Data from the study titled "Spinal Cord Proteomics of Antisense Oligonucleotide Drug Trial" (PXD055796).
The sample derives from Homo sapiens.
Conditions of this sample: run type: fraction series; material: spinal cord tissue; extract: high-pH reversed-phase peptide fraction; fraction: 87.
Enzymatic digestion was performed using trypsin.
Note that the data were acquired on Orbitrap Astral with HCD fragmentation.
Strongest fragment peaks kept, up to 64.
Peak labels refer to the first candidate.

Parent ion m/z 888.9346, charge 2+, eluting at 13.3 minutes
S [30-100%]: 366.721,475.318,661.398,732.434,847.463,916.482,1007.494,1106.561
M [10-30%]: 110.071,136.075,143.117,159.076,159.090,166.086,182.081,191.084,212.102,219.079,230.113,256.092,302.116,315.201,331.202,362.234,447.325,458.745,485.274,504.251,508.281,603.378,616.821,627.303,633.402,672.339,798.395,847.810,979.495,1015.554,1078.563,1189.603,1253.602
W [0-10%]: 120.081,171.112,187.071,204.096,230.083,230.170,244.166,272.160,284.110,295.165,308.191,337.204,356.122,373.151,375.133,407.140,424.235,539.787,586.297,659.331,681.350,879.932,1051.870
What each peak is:
182.081: y1 +Y
295.165: y2 +L
362.234: b1 +[TMTpro]-G
475.318: b2 +L
661.398: b3 +W
732.434: b4 +A
847.463: b5 +D
1007.494: b6 +C[Carbamidomethyl]
1106.561: b7 +V
1253.602: b8 +M[Oxidation]
1189.603: b8-CH4SO
447.325: a2
633.402: a3
979.495: a6
1078.563: a7
879.932: precursor-H2O++
143.117: int(GL-CO)
159.076: int(TG)
171.112: int(GL)
187.071: int(AD)
191.084: int(M[Oxidation]A-CO)
212.102: int(ATG-H2O)
219.079: int(M[Oxidation]A)
230.113: int(ATG)
272.160: int(TGL)
373.151: int(WAD)
375.133: int(DC[Carbamidomethyl]V)
407.140: int(C[Carbamidomethyl]VM[Oxidation])
136.075: imm(Y)
159.090: imm(W)
Candidates, best first:
1. [TMTpro]-GLWADC[Carbamidomethyl]VM[Oxidation]ATGLY (firm)
Modified residues: a TMTpro tag on the N-terminus, carbamidomethylation on C6 and oxidation on M8
Precursor mass error: -0.0 ppm
Share of listed intensity explained: 60%
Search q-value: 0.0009
Protein: Claudin-11 (CLDN11, O75508)
Taxon: Homo sapiens
Termini: one end was not made by the enzyme